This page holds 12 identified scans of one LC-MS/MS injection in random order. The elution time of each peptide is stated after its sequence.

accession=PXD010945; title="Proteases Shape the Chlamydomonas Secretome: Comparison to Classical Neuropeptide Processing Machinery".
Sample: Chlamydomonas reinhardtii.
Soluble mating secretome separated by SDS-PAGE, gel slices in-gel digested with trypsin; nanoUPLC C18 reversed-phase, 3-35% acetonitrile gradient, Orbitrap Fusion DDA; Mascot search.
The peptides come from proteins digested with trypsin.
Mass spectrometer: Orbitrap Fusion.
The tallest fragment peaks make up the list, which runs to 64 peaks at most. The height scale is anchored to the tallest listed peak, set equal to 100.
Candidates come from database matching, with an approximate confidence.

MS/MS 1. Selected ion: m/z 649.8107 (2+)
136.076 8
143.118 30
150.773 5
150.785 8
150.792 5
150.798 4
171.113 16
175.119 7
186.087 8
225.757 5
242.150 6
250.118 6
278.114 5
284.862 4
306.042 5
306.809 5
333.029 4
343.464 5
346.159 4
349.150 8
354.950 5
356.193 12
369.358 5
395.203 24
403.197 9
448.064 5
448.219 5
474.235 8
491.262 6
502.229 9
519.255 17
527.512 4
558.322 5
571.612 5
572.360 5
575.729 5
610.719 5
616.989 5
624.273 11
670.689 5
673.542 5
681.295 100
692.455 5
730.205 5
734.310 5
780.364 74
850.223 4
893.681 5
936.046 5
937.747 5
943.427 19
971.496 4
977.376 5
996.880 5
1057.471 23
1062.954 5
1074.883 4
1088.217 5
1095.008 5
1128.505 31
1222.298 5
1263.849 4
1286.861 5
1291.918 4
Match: AVANYVGGGDYGR
Est. probability: 99%
Annotation:
y1	175.119
y3	395.203
y6	624.273
y7	681.295
y8	780.364
y9	943.427
y10	1057.471
y11	1128.505
b2	171.113
b3	242.150
b4	356.193
b5	519.255
b5-NH3	502.229
a2	143.118
a5	491.262
internal AN	186.087
internal NY-CO	250.118
internal NY	278.114
internal ANY	349.150
internal VANY	448.219
imm. Y	136.076
tR = 48.5 min

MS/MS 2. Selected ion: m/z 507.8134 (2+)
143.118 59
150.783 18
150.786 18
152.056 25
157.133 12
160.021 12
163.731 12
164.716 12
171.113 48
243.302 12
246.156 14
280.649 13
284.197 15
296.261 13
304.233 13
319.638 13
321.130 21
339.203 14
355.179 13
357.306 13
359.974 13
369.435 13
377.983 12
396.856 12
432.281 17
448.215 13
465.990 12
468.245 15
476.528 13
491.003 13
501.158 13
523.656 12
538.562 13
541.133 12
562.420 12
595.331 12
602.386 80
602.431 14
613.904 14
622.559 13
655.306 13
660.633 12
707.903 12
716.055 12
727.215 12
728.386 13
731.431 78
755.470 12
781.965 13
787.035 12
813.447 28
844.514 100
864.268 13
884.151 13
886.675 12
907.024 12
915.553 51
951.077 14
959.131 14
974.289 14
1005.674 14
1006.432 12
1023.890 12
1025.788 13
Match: VALEGLSVVK
Est. probability: 99%
Annotation:
y4	432.281
y6	602.386
y7	731.431
y8	844.514
y9	915.553
b2	171.113
b3	284.197
a2	143.118
tR = 78.4 min

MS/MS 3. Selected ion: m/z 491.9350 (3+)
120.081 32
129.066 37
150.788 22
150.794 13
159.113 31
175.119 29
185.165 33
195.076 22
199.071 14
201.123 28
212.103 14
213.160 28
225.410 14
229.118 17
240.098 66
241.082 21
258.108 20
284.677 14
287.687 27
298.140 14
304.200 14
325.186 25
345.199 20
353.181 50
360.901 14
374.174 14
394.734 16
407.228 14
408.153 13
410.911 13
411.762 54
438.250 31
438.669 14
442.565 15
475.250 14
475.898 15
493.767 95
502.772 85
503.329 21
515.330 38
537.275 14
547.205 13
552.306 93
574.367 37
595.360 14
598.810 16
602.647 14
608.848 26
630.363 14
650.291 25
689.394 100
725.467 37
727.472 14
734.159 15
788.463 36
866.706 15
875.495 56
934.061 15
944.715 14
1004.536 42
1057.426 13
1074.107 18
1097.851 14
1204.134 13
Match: EQIVESVDASLKR
Est. probability: 99%
Annotation:
y1	175.119
y4	503.329
y5	574.367
y5++	287.687
y6	689.394
y6++	345.199
y7	788.463
y7++	394.734
y8	875.495
y8++	438.250
y9	1004.536
y9++	502.772
y10++	552.306
y11++	608.848
b2	258.108
y9-H2O++	493.767
b2-H2O	240.098
b2-NH3	241.082
b3-H2O	353.181
internal IV-CO	185.165
internal SL	201.123
internal IV	213.160
internal VE	229.118
tR = 65.5 min

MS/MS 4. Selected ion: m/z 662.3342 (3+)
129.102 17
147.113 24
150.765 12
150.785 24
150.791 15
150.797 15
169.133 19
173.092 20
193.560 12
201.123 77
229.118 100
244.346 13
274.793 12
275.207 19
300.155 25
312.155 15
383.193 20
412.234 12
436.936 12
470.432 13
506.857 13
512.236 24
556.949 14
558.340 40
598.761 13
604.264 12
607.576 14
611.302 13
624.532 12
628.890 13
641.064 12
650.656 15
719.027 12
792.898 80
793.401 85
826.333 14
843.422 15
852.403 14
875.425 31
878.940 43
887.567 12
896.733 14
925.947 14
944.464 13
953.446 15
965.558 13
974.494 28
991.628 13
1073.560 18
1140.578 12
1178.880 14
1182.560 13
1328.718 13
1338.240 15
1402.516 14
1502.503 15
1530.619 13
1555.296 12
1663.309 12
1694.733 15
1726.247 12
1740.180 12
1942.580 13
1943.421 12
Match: VEATPVDAEVVSDDPWKK
Est. probability: 99%
Annotation:
y1	147.113
y2	275.207
y4	558.340
y7	875.425
y8	974.494
y9	1073.560
y14++	792.898
y15++	843.422
y16++	878.940
b2	229.118
b3	300.155
y1-H2O	129.102
b4-H2O	383.193
a2	201.123
internal PVD	312.155
internal PWK	412.234
internal PVDAE	512.236
internal PVDAEV	611.302
y14++ M+1	793.401
tR = 77.5 min

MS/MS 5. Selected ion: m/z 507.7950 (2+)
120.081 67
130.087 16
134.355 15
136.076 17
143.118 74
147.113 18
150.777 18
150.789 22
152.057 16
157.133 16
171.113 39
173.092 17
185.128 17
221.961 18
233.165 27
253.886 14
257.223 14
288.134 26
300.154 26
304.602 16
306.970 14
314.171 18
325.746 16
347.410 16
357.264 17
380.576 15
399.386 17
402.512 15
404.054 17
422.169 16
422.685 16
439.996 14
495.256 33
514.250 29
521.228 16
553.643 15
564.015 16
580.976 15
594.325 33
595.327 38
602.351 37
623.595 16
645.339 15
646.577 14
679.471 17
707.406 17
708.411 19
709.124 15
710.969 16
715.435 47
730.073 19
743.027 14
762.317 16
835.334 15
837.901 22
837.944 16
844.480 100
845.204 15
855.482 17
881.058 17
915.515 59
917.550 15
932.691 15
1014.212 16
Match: VAELEAALAK
Est. probability: 99%
Annotation:
y1	147.113
y6	602.351
y7	715.435
y8	844.480
y9	915.515
b2	171.113
b3	300.154
y1-NH3	130.087
a2	143.118
internal AEL	314.171
tR = 63.9 min

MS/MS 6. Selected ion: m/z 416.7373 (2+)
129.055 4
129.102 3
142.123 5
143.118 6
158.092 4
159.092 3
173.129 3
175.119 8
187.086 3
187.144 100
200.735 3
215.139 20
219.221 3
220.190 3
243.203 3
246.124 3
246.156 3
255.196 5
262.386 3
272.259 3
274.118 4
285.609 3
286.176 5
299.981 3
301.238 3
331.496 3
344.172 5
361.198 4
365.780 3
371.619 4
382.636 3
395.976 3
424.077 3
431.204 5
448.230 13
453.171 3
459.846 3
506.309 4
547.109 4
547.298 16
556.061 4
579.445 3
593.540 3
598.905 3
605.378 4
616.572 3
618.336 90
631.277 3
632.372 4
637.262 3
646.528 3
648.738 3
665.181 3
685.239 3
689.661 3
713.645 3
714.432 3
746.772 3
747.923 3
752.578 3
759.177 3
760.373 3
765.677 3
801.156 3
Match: TLAVSWR
Est. probability: 99%
Annotation:
y1	175.119
y2	361.198
y3	448.230
y4	547.298
y5	618.336
b2	215.139
b3	286.176
y1-NH3	158.092
y2-NH3	344.172
y3-NH3	431.204
a2	187.144
internal SW-CO	246.124
internal SW	274.118
imm. W	159.092
tR = 66.2 min

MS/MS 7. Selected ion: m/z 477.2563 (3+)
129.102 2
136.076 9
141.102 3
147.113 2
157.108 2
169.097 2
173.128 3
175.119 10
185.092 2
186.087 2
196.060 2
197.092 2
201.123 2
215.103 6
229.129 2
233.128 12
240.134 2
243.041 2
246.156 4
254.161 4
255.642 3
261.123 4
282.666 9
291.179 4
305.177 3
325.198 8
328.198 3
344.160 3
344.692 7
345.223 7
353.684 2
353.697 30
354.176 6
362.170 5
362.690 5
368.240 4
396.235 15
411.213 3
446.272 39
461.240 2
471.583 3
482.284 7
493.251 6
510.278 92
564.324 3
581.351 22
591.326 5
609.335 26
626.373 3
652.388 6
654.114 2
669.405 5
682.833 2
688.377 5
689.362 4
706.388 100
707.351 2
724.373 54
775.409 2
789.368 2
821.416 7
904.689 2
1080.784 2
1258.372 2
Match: RPAANVDPYTVAR
Est. probability: 99%
Annotation:
y1	175.119
y2	246.156
y3	345.223
y4	446.272
y6	706.388
y6++	353.697
b2	254.161
b3	325.198
b4	396.235
b5	510.278
b5++	255.642
b6++	305.177
b7	724.373
b7++	362.690
b8++	411.213
y1-H2O	157.108
y2-NH3	229.129
y3-NH3	328.198
y6-H2O	688.377
y6-NH3	689.362
y6-H2O++	344.692
b5-NH3	493.251
b7-NH3	707.351
b7-H2O++	353.684
b7-NH3++	354.176
a4	368.240
a5	482.284
parent-NH3+++	471.583
internal PA-CO	141.102
internal PA	169.097
internal TV-CO	173.128
internal AN	186.087
internal TV	201.123
internal VD	215.103
internal PY-CO	233.128
internal PAA	240.134
internal PY	261.123
internal PYT-H2O	344.160
internal PYT	362.170
internal PYTV	461.240
imm. Y	136.076
tR = 47.5 min

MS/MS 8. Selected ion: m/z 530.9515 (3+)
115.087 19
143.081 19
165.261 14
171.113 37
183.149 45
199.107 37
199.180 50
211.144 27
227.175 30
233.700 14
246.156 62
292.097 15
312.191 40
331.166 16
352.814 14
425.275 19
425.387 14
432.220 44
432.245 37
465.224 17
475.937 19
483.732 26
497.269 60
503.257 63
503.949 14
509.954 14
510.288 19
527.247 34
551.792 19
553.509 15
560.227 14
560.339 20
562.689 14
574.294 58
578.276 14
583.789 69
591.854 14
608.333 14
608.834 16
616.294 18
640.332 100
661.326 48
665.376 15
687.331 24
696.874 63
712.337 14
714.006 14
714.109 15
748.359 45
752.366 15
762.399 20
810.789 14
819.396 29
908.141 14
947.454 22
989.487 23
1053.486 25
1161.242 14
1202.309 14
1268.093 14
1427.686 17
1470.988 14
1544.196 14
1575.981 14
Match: TPLIISGM[Oxidation]SDKPSTK
Est. probability: 99%
Annotation:
y4	432.245
y5	560.339
y7	762.399
y9++	483.732
y10	1053.486
y10++	527.247
y11++	583.789
y12++	640.332
y13++	696.874
y14+++	497.269
b2	199.107
b3	312.191
b4	425.275
y10-CH4SO	989.487
y11-CH4SO++	551.792
y12-CH4SO++	608.333
a2	171.113
internal SGM[Oxidation]	292.097
y12-CH4SO++ M+1	608.834
tR = 50.6 min

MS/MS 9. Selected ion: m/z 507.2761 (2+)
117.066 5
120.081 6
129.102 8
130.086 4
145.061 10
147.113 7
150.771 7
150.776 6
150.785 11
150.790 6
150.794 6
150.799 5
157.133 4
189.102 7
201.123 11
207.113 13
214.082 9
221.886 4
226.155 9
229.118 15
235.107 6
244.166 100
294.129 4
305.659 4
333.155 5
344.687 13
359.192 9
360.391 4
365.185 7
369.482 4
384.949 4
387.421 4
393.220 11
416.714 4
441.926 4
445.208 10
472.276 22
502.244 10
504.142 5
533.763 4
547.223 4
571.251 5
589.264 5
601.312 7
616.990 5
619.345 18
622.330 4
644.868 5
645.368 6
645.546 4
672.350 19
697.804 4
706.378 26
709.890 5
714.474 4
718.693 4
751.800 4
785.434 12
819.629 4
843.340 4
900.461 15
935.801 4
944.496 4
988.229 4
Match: IDIAVHSMK
Est. probability: 99%
Annotation:
y1	147.113
y3	365.185
y4	502.244
y5	601.312
y6	672.350
y7	785.434
y7++	393.220
y8	900.461
b2	229.118
y1-H2O	129.102
y1-NH3	130.086
a2	201.123
tR = 51.2 min

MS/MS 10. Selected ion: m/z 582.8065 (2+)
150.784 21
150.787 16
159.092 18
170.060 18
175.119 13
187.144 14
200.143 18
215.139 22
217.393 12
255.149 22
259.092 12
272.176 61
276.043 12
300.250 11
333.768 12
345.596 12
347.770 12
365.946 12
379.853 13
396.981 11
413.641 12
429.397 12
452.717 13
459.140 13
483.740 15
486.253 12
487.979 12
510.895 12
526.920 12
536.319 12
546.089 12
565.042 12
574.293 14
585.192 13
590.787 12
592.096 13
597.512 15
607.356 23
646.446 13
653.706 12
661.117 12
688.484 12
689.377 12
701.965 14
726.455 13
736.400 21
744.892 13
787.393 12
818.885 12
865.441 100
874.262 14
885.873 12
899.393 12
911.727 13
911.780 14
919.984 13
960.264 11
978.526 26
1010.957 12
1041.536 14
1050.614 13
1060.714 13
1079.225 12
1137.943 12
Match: WIEEAFTLR
Est. probability: 99%
Annotation:
y1	175.119
y4	536.319
y5	607.356
y6	736.400
y7	865.441
y8	978.526
a2	272.176
parent-NH3++	574.293
imm. W	159.092
tR = 98.0 min

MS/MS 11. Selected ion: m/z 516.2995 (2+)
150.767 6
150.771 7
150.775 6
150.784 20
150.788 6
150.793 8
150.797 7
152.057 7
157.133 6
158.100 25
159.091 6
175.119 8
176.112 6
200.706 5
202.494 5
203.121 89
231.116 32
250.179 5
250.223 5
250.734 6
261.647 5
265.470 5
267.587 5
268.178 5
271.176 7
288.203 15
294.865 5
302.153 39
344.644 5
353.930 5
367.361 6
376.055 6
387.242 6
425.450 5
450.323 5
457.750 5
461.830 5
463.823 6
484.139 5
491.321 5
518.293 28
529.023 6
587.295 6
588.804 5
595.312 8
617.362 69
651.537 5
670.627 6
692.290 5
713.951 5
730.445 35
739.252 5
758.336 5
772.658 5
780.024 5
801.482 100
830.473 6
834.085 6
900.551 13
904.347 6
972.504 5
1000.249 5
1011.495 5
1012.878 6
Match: MVAIVTELR
Est. probability: 99%
Annotation:
y1	175.119
y2	288.203
y4	518.293
y5	617.362
y6	730.445
y7	801.482
y8	900.551
b2	231.116
b3	302.153
y2-NH3	271.176
a2	203.121
tR = 81.9 min

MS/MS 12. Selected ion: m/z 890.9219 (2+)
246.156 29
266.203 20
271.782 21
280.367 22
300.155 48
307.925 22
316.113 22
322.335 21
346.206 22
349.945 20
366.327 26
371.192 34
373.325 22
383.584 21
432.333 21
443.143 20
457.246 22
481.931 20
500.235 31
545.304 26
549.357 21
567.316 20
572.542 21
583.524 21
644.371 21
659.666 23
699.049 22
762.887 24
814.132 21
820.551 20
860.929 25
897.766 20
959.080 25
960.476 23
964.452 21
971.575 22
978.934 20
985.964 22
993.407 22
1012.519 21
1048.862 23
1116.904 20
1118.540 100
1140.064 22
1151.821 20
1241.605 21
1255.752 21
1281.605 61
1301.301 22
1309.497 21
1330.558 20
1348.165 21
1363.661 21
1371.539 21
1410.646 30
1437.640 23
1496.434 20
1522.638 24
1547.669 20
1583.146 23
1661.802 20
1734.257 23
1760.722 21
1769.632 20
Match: DAIAEYGTSNDVAEVAR
Est. probability: 99%
Annotation:
y2	246.156
y5	545.304
y6	644.371
y9	960.476
y11	1118.540
y12	1281.605
y13	1410.646
b3	300.155
b4	371.192
b5	500.235
tR = 68.4 min